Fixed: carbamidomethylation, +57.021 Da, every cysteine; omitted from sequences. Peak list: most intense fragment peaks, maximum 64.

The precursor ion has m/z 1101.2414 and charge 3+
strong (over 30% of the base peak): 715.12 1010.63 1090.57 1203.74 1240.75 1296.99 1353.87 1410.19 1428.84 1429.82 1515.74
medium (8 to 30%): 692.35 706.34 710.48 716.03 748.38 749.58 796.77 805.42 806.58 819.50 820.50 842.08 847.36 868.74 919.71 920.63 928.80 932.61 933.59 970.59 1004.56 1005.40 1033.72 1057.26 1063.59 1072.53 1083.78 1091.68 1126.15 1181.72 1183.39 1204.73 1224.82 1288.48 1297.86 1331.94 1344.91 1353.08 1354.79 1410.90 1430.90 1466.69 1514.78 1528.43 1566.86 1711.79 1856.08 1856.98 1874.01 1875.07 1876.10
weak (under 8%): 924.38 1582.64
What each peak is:
748.38 → y6
819.50 → y7 +A
932.61 → y8 +I
1033.72 → y9 +T
1090.57 → y10 +G
1203.74 → y11 +I
1428.84 → y13 +PQ
715.12 → y13++
868.74 → y16++ +GSY
1057.26 → y19++ +YTL
1183.39 → y21++ +DH
1296.99 → y23++ +LN
1410.19 → y25++ +IL
1466.69 → y26++ +I
1514.78 → y27++ +P
1010.63 → y27+++
710.48 → b7
1566.86 → b14
1874.01 → b17 +GSY
749.58 → y6 M+1
820.50 → y7 M+1
1091.68 → y10 M+1
1204.73 → y11 M+1
1429.82 → y13 M+1
1875.07 → b17 M+1
Potential peptides:
1. DGTPIILLNDHYTLGSYPQIGTIASYHLTK (firm)
Modified residues: none | Calculated monoisotopic mass: 3300.7030 Da | Error: -0.2 ppm | Backbone bonds with an ion: 14 of 29 | Source protein: Allophanate hydrolase subunit 2 (NWMN_0686, A0A0H3KF20) | Species: Staphylococcus aureus | Observed mass: 3300.702 Da | Order taken from the database: D1-T3, L8-N9, D10-H11, Y12-L14, G15-Y17, P18-Q19, S25-K30

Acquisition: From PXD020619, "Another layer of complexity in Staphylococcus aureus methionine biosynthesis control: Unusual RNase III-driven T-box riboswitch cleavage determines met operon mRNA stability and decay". The sample comes from Staphylococcus aureus subsp. aureus str. Newman. Peptides were produced with trypsin as the protease. Fragment tolerance: 0.5 m/z.